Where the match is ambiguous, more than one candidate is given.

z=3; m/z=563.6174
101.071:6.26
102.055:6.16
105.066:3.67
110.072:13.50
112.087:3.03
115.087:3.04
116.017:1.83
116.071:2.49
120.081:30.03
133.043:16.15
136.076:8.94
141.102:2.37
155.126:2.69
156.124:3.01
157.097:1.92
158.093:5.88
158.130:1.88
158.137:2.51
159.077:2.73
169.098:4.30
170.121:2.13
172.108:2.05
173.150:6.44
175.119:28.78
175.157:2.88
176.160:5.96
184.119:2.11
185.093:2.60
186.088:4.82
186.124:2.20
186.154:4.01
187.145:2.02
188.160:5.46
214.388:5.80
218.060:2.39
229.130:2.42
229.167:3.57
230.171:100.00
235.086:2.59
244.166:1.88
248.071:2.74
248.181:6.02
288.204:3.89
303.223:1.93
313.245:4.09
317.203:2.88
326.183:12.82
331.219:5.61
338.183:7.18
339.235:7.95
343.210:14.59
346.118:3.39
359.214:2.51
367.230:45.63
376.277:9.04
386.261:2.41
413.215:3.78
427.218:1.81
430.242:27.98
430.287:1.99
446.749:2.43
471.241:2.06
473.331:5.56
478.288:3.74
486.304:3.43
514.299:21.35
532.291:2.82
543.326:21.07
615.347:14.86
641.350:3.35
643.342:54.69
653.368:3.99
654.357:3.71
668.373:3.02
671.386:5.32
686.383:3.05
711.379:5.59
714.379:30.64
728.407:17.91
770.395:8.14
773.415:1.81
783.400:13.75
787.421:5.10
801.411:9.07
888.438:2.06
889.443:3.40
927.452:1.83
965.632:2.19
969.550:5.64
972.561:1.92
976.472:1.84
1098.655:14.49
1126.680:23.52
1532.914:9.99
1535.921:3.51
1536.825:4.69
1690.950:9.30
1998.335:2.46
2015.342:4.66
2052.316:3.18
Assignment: [+229.1629]-HFEASC[+57.0215]GQLSPAR - 0.99
PTMs: a TMT 6/10/11-plex tag on the N-terminus and carbamidomethylation on C6
Precursor error: +0.0 ppm
Matched intensity: 69%
Bonds covered: 11 of 12
Observed mass: 1687.830 Da
Residues whose order the peaks leave open: P11-A12
Peak assignments:
101.07: imm Q
102.06: imm E
110.07: imm H
112.09: imm R-NH3
120.08: imm F
133.04: imm C(cam)
141.10: PA-CO internal
157.10: SP-CO internal
158.09: y_1-NH3
159.08: AS internal
169.10: PA internal
172.11: y_3²⁺
175.12: y_1
184.12: b_1²⁺
185.09: SP internal
186.09: GQ internal
218.06: C[+57.0215]G internal
229.13: y_2-NH3
230.17: tag ion
248.07: SC[+57.0215] internal
326.18: y_3-NH3
339.24: a_1
343.21: y_3
346.12: C[+57.0215]GQ internal
367.23: b_1
413.22: y_4-NH3
430.24: y_4
486.30: a_2
514.30: b_2
543.33: y_5
615.35: a_3
643.34: b_3
653.37: y_6-H2O
654.36: y_6-NH3
671.39: y_6
686.38: a_4
711.38: y_7-NH3
714.38: b_4
728.41: y_7
773.42: a_5
783.40: b_5-H2O
801.41: b_5
888.44: y_8

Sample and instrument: Species of origin: Homo sapiens. Cleavage enzyme: trypsin. Instrument for these spectra: Q Exactive HF-X. Fragment peaks have been charge-reduced to 1+ wherever their charge could be determined.